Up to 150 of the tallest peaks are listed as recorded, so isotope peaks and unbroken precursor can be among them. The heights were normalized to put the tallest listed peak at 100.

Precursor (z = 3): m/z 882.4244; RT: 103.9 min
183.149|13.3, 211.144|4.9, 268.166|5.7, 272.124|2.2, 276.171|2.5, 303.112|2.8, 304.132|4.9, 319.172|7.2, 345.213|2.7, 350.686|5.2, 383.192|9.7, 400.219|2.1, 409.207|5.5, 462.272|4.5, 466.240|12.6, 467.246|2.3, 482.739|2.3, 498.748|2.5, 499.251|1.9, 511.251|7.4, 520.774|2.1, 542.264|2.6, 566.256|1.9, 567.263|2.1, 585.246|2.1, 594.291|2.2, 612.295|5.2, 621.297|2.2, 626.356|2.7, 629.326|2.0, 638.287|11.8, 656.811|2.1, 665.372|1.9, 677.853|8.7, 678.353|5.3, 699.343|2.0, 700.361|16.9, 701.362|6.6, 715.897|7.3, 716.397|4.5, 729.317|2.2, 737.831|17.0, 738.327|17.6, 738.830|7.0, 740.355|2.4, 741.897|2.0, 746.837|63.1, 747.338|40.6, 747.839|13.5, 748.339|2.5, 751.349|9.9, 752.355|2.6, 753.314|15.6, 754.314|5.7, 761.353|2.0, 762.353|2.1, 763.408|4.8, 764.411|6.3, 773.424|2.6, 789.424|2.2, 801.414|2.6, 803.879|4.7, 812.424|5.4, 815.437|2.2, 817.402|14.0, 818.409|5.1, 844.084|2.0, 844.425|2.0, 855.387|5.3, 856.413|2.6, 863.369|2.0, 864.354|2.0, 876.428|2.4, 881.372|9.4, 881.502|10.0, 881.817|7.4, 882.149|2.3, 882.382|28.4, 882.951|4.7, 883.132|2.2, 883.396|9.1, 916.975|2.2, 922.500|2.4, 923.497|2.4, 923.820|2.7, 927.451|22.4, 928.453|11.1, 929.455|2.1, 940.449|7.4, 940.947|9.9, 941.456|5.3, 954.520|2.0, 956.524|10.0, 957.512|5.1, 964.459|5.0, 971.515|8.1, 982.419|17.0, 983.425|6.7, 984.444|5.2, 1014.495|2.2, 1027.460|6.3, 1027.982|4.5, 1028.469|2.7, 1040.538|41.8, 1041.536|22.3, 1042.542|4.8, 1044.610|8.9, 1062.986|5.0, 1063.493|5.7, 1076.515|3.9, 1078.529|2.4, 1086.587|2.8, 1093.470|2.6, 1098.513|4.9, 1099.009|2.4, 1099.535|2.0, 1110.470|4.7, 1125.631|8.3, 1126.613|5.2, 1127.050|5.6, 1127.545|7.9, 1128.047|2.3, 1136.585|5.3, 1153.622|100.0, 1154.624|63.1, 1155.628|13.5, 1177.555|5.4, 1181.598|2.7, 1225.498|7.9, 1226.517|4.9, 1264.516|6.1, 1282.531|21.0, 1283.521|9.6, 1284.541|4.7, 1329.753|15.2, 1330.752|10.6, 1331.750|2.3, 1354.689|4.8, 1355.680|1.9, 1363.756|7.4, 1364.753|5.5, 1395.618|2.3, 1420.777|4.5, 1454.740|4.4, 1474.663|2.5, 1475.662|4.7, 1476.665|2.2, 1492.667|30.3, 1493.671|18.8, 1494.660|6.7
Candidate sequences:
1. [Carbamyl]-EVVVRADDLLPLGDQTQDGDFGSR (90%)
PTMs: carbamylation on the N-terminus; Theoretical neutral mass: 2644.2729 Da; Matched intensity: 59%; Backbone bonds with an ion: 15 of 23; From protein: U4/U6.U5 tri-snRNP-associated protein 1 (SART1, O43290); Order not fixed by the main ion series: E1-V2, V3-R5, A6-D7, T16-Q17, G19-D20, G22-R24
Fragment annotation: 183.149: internal LP-CO, 211.144: internal LP, 268.166: internal PLG, 272.124: b2, 319.172: y3, 383.192: internal PLGD, 466.240: y4, 467.246: y4 iso1, 511.251: internal PLGDQ, 520.774: b9²⁺, 612.295: internal PLGDQT, 626.356: b5, 638.287: y6, 737.831: y14-H2O²⁺, 738.327: y14-NH3²⁺, 738.830: y14-NH3²⁺ iso1, 746.837: y14²⁺, 747.338: y14²⁺ iso1, 747.839: y14²⁺ iso2, 748.339: y14²⁺ iso3, 753.314: y7, 754.314: y7 iso1, 812.424: b7, 863.369: y8-H2O, 864.354: y8-NH3, 876.428: p-H2O³⁺, 927.451: b8, 928.453: b8 iso1, 929.455: b8 iso2, 982.419: y9, 983.425: y9 iso1, 1040.538: b9, 1041.536: b9 iso1, 1042.542: b9 iso2, 1110.470: y10, 1125.631: a10, 1136.585: b10-NH3, 1153.622: b10, 1154.624: b10 iso1, 1155.628: b10 iso2, 1225.498: y11, 1264.516: y12-H2O, 1282.531: y12, 1363.756: b12, 1364.753: b12 iso1, 1395.618: y13, 1420.777: b13, 1474.663: y14-H2O, 1492.667: y14, 1493.671: y14 iso1

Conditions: The sample was prepared from Homo sapiens. Experimental condition: strain: U2OS; treatment: untreated; time: 0 h; extract: His10-SUMO-2 conjugate purification (denaturing). Proteolysis was carried out with trypsin. Fragmentation | HCD.